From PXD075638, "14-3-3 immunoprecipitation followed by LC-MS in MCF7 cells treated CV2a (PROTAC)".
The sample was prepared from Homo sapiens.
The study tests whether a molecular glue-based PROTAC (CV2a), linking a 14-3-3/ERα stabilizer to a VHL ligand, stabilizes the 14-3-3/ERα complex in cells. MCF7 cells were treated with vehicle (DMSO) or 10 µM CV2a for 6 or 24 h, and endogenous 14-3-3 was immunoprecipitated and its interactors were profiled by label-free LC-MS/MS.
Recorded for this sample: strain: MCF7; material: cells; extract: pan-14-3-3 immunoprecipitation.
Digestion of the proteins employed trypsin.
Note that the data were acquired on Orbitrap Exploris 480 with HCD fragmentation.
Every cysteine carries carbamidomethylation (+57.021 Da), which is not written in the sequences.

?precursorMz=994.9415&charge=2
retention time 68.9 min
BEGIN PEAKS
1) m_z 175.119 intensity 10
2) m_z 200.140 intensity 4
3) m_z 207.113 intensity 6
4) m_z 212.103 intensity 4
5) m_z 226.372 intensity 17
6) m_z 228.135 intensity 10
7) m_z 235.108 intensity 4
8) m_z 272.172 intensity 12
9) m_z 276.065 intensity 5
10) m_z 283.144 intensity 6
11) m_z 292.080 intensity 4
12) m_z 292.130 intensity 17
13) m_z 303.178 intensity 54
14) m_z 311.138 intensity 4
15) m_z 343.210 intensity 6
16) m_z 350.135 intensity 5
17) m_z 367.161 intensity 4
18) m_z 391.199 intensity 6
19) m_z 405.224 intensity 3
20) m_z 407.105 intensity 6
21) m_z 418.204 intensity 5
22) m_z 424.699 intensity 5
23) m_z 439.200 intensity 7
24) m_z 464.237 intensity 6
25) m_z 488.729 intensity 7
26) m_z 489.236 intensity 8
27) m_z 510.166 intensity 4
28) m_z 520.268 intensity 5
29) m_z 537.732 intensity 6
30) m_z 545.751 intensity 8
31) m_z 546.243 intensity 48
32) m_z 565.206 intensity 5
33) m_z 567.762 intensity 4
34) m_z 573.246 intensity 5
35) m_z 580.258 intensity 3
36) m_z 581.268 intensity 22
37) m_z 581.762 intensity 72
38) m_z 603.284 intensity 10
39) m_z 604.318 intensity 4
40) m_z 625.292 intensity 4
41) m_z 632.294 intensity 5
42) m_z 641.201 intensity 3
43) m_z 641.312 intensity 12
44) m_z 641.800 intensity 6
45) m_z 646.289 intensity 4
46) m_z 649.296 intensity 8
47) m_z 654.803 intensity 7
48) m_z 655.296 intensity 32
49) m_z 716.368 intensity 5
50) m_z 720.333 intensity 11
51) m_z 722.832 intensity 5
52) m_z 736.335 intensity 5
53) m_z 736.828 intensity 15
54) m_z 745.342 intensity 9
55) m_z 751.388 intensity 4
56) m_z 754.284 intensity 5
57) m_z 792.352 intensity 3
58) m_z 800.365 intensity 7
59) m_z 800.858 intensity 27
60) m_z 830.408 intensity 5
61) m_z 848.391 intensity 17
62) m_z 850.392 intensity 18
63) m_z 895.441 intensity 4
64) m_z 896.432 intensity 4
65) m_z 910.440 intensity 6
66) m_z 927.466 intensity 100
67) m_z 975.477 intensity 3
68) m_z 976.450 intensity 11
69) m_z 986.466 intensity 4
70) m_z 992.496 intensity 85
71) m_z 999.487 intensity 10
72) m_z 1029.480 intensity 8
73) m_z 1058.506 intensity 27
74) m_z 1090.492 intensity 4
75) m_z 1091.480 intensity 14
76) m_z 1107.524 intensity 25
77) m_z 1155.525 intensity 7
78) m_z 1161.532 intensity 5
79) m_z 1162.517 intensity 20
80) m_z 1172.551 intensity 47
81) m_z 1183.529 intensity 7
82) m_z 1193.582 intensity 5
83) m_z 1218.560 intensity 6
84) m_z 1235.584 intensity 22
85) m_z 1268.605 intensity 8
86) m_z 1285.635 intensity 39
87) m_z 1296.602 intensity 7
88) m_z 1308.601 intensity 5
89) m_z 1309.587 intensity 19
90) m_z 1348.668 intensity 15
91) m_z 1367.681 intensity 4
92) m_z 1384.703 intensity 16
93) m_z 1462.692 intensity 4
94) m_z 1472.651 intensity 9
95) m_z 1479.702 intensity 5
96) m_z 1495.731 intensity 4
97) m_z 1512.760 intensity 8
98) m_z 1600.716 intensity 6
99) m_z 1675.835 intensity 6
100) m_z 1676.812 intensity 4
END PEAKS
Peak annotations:
175.119	y(1)
272.172	y(2)
343.210	y(3)
604.318	y(5)
751.388	y(6)
895.441	y(8)
992.496	y(9)
1107.524	y(10)
1235.584	y(11)
1348.668	y(12)
1479.702	y(13)
235.108	b(2)
350.135	b(3)
510.166	b(4)
641.201	b(5)
754.284	b(6)
975.477	y(9)-NH3
1090.492	y(10)-NH3
545.751	y(10)-NH3^2
1218.560	y(11)-NH3
1462.692	y(13)-NH3
207.113	a(2)
Suggested sequence: AYDCMLQDPGSFNFAPR
Confidence: 0.90
Modifications: only the fixed ones; Calculated mass: 1987.8557 Da; Precursor mass error: +6.4 ppm; Explained intensity: 20%; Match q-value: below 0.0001; From protein: Supervillin (SVIL, O95425); Order not fixed by the main ion series: A1-Y2, G10-S11, N13-F14